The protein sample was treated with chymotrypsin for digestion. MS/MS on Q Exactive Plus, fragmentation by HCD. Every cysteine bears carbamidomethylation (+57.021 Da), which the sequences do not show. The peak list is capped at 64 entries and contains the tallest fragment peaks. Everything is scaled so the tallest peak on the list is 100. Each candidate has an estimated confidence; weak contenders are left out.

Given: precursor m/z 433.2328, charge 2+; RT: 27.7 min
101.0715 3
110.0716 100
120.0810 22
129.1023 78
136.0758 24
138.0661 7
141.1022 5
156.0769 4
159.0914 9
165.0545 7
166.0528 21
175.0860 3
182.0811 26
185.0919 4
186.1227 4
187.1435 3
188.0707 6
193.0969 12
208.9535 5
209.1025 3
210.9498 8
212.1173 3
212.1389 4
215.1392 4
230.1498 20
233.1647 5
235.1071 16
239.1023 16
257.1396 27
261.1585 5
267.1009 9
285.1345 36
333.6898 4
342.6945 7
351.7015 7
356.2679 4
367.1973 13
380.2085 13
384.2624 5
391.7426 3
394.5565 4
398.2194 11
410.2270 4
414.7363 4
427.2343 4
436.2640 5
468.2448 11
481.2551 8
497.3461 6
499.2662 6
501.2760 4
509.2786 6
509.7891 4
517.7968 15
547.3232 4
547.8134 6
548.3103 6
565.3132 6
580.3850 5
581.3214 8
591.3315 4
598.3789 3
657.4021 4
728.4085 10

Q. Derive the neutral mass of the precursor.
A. From (m/z − 1.00728) × 2 we get 864.451 Da.

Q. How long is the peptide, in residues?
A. It contains 7 residues.

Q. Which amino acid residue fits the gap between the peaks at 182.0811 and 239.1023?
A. The step is 57.0212; glycine (G) has residue mass 57.0215 and matches it.

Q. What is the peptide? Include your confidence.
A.
- HFITKGY (0.99)

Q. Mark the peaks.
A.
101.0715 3 unknown
110.0716 100 imm(H)
120.0810 22 imm(F)
129.1023 78 unknown
136.0758 24 imm(Y)
138.0661 7 unknown
141.1022 5 unknown
156.0769 4 unknown
159.0914 9 unknown
165.0545 7 unknown
166.0528 21 unknown
175.0860 3 unknown
182.0811 26 y1
185.0919 4 unknown
186.1227 4 int(KG)
187.1435 3 int(IT-CO)
188.0707 6 unknown
193.0969 12 unknown
208.9535 5 unknown
209.1025 3 unknown
210.9498 8 unknown
212.1173 3 unknown
212.1389 4 int(TK-H2O)
215.1392 4 int(IT)
230.1498 20 int(TK)
233.1647 5 int(FI-CO)
235.1071 16 unknown
239.1023 16 y2
257.1396 27 a2
261.1585 5 int(FI)
267.1009 9 unknown
285.1345 36 b2
333.6898 4 b6-H2O²⁺
342.6945 7 b6²⁺
351.7015 7 unknown
356.2679 4 unknown
367.1973 13 y3
380.2085 13 b3-H2O
384.2624 5 unknown
391.7426 3 unknown
394.5565 4 unknown
398.2194 11 b3
410.2270 4 unknown
414.7363 4 unknown
427.2343 4 unknown
436.2640 5 unknown
468.2448 11 y4
481.2551 8 b4-H2O
497.3461 6 unknown
499.2662 6 b4
501.2760 4 unknown
509.2786 6 unknown
509.7891 4 unknown
517.7968 15 unknown
547.3232 4 unknown
547.8134 6 unknown
548.3103 6 unknown
565.3132 6 unknown
580.3850 5 unknown
581.3214 8 unknown
591.3315 4 unknown
598.3789 3 unknown
657.4021 4 unknown
728.4085 10 unknown

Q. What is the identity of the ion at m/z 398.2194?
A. Ion: b3. m/z: 398.2194. Corresponds to the first 3 residues (HFI), charge 1+.